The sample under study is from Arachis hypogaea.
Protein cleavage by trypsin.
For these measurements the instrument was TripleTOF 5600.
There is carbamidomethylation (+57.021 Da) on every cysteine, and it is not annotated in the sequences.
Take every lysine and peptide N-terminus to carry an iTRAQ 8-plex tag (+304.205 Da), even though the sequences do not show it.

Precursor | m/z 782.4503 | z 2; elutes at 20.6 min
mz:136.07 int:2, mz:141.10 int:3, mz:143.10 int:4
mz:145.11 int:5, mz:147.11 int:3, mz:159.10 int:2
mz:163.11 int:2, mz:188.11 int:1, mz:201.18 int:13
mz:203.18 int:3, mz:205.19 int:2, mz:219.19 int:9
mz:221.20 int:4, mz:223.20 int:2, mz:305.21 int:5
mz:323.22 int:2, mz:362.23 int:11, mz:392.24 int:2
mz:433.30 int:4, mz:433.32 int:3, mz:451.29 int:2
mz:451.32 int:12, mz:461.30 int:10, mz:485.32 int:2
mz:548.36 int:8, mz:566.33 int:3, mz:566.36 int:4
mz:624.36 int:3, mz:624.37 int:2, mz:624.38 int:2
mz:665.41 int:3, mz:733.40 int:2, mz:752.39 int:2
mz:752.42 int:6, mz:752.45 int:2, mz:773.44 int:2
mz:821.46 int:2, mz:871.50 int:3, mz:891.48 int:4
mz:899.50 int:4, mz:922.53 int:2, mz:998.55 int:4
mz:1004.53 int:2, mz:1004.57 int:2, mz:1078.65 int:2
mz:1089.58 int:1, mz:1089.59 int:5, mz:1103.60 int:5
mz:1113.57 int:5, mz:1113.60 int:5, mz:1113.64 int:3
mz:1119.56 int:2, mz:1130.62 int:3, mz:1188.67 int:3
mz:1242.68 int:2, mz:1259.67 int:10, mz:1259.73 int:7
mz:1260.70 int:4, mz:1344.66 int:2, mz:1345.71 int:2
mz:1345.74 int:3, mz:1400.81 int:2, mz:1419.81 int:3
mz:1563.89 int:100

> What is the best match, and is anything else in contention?
GVYQFVDK - 0.99

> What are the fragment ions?
136.07  imm Y
305.21  cleaved tag
362.23  b(1)
433.30  a(2)
451.32  y(1)
461.30  b(2)
566.33  y(2)
624.37  b(3)
665.41  y(3)
752.42  b(4)
773.44  prec-H2O 2+
871.50  a(5)
899.50  b(5)
922.53  y(5)-H2O
998.55  b(6)
1103.60  y(6)
1113.60  b(7)
1563.89  prec

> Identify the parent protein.
Photosystem II 10 kDa polypeptide, chloroplastic (Ahy_A07g036897, A0A445CH92), residues 75 to 82 (shared; other genes: 1).

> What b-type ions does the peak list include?
b1, b2, b3, b4, b5, b6 and b7.

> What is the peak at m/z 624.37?
The peak at m/z 624.37 is assigned to b(3), which represents the first 3 residues (GVY), charge 1+.